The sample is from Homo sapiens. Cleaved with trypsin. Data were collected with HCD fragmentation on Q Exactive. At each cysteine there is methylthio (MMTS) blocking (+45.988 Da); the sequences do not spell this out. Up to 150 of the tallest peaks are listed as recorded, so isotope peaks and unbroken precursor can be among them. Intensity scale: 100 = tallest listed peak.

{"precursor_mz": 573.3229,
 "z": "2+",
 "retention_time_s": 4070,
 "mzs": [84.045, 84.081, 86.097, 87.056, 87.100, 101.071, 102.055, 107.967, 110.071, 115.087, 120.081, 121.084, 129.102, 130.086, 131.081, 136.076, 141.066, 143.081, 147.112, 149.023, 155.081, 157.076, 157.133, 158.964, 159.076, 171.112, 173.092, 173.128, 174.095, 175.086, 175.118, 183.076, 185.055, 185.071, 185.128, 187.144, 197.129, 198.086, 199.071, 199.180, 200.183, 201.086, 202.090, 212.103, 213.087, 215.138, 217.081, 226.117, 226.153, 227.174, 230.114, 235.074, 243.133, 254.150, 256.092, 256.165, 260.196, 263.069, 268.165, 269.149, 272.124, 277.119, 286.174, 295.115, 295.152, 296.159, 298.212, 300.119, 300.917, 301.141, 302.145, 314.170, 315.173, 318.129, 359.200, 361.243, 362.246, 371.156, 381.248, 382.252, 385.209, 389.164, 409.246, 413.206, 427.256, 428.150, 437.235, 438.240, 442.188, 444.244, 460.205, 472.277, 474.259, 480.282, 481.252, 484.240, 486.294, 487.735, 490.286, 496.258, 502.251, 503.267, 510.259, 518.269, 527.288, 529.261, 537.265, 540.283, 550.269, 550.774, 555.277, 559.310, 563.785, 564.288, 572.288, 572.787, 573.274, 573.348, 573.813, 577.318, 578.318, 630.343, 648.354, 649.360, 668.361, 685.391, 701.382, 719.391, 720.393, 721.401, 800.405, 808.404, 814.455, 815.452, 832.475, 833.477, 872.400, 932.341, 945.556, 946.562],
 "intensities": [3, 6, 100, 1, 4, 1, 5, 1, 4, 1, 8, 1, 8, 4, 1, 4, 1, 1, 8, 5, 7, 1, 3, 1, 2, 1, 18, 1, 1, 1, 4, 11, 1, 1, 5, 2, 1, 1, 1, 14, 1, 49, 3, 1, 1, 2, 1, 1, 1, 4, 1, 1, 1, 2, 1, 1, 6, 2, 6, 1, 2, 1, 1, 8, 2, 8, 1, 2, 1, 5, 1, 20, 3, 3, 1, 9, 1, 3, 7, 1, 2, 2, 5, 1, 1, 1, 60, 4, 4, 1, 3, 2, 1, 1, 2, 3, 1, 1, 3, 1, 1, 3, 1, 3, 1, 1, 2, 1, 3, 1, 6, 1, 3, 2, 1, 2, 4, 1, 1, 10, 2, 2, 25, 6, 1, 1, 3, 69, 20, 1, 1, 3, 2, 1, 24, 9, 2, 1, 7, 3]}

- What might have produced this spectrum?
  #1 EALIAASETLK: 0.99

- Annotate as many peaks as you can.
  147.112 is y1, 260.196 is y2, 361.243 is y3, 490.286 is y4, 577.318 is y5, 648.354 is y6, 719.391 is y7, 832.475 is y8, 945.556 is y9, 201.086 is b2, 314.170 is b3, 427.256 is b4, 129.102 is y1-H2O, 130.086 is y1-NH3, 472.277 is y4-H2O, 559.310 is y5-H2O, 630.343 is y6-H2O, 701.382 is y7-H2O, 183.076 is b2-H2O, 296.159 is b3-H2O, 409.246 is b4-H2O, 480.282 is b5-H2O, 102.055 is a1, 173.092 is a2, 286.174 is a3, 115.087 is internal-AA-CO, 131.081 is internal-AS-CO, 141.066 is internal-AS-H2O, 143.081 is internal-AA, 157.133 is internal-AL-CO, 159.076 is internal-AS, 185.128 is internal-AL, 187.144 is internal-TL-CO, 197.129 is internal-TL-H2O, 199.071 is internal-SE-H2O, 199.180 is internal-LI-CO, 212.103 is internal-AAS-H2O, 215.138 is internal-TL, 217.081 is internal-SE, 227.174 is internal-LI, 230.114 is internal-AAS, 256.165 is internal-IAA, 298.212 is internal-ALI, 300.119 is internal-SET-H2O, 318.129 is internal-SET, 389.164 is internal-ASET, 84.045 is imm. E-H2O, 84.081 is imm. K-NH3, 86.097 is imm. L/I, 87.100 is imm. L/I isotope, 174.095 is a2 isotope, 200.183 is internal-LI-CO isotope, 202.090 is b2 isotope, 315.173 is b3 isotope, 362.246 is y3 isotope, 578.318 is y5 isotope, 649.360 is y6 isotope, 720.393 is y7 isotope, 721.401 is y7 2nd isotope, 833.477 is y8 isotope, 946.562 is y9 isotope

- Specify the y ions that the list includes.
  y1, y2, y3, y4, y5, y6, y7, y8 and y9.

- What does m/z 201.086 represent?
  m/z 201.086, ion b2, the first 2 residues (EA), charge 1+.